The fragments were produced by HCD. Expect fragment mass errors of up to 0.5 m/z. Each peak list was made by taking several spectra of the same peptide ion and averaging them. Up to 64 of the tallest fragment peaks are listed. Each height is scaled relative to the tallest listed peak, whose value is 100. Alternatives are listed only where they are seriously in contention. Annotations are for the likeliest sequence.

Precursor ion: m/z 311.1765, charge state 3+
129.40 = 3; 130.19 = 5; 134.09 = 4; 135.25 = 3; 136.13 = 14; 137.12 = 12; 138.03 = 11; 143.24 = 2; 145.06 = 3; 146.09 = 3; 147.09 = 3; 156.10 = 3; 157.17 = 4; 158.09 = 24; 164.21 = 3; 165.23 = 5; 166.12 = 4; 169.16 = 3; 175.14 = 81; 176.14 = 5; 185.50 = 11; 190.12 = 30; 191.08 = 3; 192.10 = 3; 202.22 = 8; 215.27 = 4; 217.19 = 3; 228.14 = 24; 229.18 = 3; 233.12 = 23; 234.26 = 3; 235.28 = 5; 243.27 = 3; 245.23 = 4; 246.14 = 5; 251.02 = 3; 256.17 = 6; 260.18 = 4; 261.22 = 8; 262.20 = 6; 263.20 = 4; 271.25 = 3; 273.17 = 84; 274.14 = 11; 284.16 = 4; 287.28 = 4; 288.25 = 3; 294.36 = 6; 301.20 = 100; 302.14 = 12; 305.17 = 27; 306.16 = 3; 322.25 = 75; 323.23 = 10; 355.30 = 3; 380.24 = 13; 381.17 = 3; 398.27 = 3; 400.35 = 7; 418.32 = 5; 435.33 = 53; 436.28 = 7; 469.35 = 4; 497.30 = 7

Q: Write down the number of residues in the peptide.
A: Peptide length = 7 residues.

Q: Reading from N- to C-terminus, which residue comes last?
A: R, arginine.

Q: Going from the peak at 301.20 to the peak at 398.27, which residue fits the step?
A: A difference of 97.07 is observed; it matches proline (P), residue mass 97.05.

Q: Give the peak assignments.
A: Imm-Y = 136.13, y1-NH3 = 158.09, y1 = 175.14, a2 = 273.17, b2 = 301.20, y2 = 322.25, b3-H2O = 380.24, b3-H2O iso1 = 381.17, b3 = 398.27, y3 = 435.33, y3 iso1 = 436.28, b4 = 497.30

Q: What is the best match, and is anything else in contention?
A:
1. HYPVLFR: 0.95

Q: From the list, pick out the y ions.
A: y1, y2 and y3.

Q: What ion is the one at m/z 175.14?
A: Assignment for m/z 175.14: y1, i.e. the last residue (R), charge 1+.

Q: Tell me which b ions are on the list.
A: b2, b3 and b4.